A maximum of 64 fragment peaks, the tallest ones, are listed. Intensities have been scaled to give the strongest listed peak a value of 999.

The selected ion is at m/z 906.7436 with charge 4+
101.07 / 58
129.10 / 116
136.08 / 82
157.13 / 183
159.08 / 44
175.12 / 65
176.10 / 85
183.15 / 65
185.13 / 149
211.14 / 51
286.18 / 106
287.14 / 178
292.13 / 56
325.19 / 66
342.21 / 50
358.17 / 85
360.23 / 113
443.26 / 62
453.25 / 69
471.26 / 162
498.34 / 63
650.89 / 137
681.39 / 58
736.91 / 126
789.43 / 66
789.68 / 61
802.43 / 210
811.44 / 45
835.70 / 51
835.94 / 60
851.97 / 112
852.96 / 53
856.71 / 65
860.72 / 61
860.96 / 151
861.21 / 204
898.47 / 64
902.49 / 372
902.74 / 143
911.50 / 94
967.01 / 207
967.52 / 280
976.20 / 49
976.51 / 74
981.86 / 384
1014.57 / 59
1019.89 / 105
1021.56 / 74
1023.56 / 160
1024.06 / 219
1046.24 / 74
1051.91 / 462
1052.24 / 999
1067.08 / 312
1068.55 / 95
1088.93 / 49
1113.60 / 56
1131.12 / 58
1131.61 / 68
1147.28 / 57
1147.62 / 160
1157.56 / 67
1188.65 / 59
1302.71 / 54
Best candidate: ALTGQPLPDKDLNKSLETVMGDFAIVSREPIIR
Assignment confidence: 0.99
Mods: none
Chemical formula: C160H267N43O50S
Mass error: +1.7 ppm
Explained intensity: 67%
Bonds covered: 16 of 32
Protein: Phosphoribosylformylglycinamidine synthase subunit PurL (purL, B2UP02)
Organism: Akkermansia muciniphila
Order not shown by the fragments: A1-L2, G4-Q5, P6-L7, P8-K10, D11-N13, G21-D22, F23-E29, P30-I32
Annotated peaks: 1052.24 = y28^3+ M+1; 1051.91 = y28^3+; 981.86 = y26^3+; 902.49 = y16^2+; 1067.08 = y19^2+; 967.52 = y17^2+ M+1; 802.43 = y14^2+; 967.01 = y17^2+; 157.13 = a2; 287.14 = int(TGQ); 471.26 = b5; 1147.62 = y31^3+ M+1; 1023.56 = y18^2+; 185.13 = b2; 650.89 = y11^2+; 736.91 = y13^2+; 851.97 = y15^2+; 286.18 = b3; 1021.56 = b10; 453.25 = b5-H2O; 325.19 = b4-H2O; 175.12 = y1; 183.15 = int(PL-CO); 498.34 = y4; 443.26 = a5; 1131.12 = y20^2+; 681.39 = b7; 101.07 = imm Q; 1147.28 = y31^3+; 1113.60 = y30^3+; 211.14 = int(PL); 159.08 = int(TG)

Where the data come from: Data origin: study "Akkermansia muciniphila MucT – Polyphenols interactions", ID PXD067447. The origin of the sample is Akkermansia muciniphila ATCC BAA-835. Experimental condition: strain: MucT (ATCC BAA-835); material: cells; medium: basal medium; treatment: vehicle control; time: 21 h. The sample was digested using trypsin. For these measurements the instrument was Orbitrap Exploris 480 and fragmentation was done by HCD.